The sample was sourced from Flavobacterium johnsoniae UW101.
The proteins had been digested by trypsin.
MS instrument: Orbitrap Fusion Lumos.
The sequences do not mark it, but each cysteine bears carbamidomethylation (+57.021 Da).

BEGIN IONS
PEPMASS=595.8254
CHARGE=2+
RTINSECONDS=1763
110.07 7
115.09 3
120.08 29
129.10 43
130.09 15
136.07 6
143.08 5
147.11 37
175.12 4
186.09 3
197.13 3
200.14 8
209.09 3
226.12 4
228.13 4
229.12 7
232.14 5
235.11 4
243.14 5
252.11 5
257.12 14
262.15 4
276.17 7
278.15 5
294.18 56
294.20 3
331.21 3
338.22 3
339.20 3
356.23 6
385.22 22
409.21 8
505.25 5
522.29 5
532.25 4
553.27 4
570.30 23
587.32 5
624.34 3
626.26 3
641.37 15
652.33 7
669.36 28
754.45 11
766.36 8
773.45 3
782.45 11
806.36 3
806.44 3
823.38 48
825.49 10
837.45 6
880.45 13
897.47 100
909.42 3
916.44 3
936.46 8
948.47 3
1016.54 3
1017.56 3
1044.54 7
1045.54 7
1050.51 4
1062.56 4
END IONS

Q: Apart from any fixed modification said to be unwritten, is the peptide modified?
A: No modifications to list.

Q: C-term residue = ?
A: K, lysine.

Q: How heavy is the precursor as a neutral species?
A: With 1.00728 as the proton mass, (m/z − 1.00728) × 2 = 1189.636 Da.

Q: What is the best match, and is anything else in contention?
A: RLDGQVLDFK
P(correct): 99%

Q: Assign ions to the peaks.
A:
ion	m/z
imm F	120.08
y1-H2O	129.10
y1-NH3	130.09
y1	147.11
GQ internal	186.09
QV-CO internal	200.14
QV internal	228.13
LD internal	229.12
y2-H2O	276.17
y2	294.18
b3	385.22
y3	409.21
y4	522.29
b5-NH3	553.27
b5	570.30
parent-NH3²⁺	587.32
a6	641.37
b6	669.36
a7	754.45
b7	782.45
y7	806.44
b8-NH3	880.45
b8	897.47
y9-H2O	1016.54
b9	1044.54
b9 isotope	1045.54

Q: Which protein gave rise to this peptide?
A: Saccharopine dehydrogenase [NAD(+), L-lysine-forming] (Fjoh_4787, A5FAH7), residues 230 to 239.

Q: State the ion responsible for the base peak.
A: m/z 897.47 is labelled b8, which refers to the first 8 residues (RLDGQVLD), charge 1+.